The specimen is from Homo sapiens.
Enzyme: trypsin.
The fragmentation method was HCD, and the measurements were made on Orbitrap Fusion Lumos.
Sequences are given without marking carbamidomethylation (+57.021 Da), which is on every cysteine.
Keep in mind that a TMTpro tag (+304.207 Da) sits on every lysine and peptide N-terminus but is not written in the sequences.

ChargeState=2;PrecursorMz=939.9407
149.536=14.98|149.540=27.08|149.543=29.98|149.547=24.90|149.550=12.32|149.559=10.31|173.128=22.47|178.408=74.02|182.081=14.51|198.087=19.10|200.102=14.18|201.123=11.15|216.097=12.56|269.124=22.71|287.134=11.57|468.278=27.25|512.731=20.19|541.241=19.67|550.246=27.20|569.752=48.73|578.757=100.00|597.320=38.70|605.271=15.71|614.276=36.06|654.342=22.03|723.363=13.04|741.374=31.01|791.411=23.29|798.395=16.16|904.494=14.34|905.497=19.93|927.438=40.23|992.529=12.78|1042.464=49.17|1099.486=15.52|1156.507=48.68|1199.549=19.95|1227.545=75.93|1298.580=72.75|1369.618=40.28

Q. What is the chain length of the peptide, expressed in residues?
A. Residues: 16.

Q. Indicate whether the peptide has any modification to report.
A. None to report.

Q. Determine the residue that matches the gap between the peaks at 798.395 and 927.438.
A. The observed gap, 129.043, agrees with the residue mass of glutamate (E), 129.043.

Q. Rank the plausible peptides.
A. YEGSGEDGGAAAQSLY
Estimated probability: 99%

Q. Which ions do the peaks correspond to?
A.
173.128  int. SL-CO
182.081  y(1)
198.087  int. QS-H2O
200.102  int. AQ
201.123  int. SL
216.097  int. QS
269.124  int. AQS-H2O
287.134  int. AQS
468.278  b(1)
597.320  b(2)
654.342  b(3)
723.363  y(7)
741.374  b(4)
798.395  b(5)
927.438  b(6)
1042.464  b(7)
1099.486  b(8)
1156.507  b(9)
1199.549  a(10)
1227.545  b(10)
1298.580  b(11)
1369.618  b(12)

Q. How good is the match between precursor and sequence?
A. Expected m/z 939.9375; deviation +3.4 ppm.